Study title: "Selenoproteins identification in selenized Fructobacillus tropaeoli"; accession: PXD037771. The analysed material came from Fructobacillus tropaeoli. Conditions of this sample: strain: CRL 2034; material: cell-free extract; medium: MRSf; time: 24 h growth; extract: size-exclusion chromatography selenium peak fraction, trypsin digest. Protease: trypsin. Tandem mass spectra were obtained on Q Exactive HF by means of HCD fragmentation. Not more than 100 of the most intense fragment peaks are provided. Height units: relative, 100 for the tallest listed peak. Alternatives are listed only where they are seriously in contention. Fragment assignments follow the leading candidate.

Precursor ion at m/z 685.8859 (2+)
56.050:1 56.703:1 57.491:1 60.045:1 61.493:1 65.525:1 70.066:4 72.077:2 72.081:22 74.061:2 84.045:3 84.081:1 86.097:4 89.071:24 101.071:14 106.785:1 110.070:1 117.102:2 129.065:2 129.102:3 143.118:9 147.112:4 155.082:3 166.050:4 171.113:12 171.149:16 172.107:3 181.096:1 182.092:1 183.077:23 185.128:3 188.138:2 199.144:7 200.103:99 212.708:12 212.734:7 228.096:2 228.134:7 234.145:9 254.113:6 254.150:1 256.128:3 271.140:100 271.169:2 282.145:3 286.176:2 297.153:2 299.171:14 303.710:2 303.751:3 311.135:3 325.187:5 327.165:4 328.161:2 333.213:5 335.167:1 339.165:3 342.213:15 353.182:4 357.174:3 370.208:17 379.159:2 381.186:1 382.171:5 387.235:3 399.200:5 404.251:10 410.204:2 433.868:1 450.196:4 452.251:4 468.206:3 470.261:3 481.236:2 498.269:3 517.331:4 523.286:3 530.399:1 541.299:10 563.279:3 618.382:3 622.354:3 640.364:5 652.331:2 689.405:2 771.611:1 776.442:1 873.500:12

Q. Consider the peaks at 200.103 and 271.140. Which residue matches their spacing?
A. Delta = 71.037; match: alanine (A) (residue mass 71.037).

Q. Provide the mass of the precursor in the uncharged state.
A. 1369.757 Da, calculated as (m/z − 1.00728) × 2.

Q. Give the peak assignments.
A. 147.112 is y1 +K, 234.145 is y2 +S, 333.213 is y3 +V, 404.251 is y4 +A, 517.331 is y5 +L, 618.382 is y6 +T, 873.500 is y9 +PSA, 200.103 is b2 +AQ, 271.140 is b3 +A, 370.208 is b4 +V, 498.269 is b5 +Q, 129.102 is y1-H2O, 182.092 is b2-H2O, 183.077 is b2-NH3, 254.113 is b3-NH3, 353.182 is b4-NH3, 481.236 is b5-NH3, 172.107 is a2, 342.213 is a4, 143.118 is internal-AV-CO, 171.113 is internal-AV, 185.128 is internal-LA, 228.134 is internal-VQ, 256.128 is internal-PSA, 286.176 is internal-ATL, 299.171 is internal-QAV, 325.187 is internal-VQP, 357.174 is internal-PSAT, 470.261 is internal-PSATL, 541.299 is internal-PSATLA, 60.045 is imm. S, 70.066 is imm. P, 72.081 is imm. V, 74.061 is imm. T, 84.045 is imm. Q-NH3, 84.081 is imm. K-NH3, 86.097 is imm. L/I, 101.071 is imm. Q

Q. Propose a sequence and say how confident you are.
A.
- AQAVQPSATLAVSK (99%)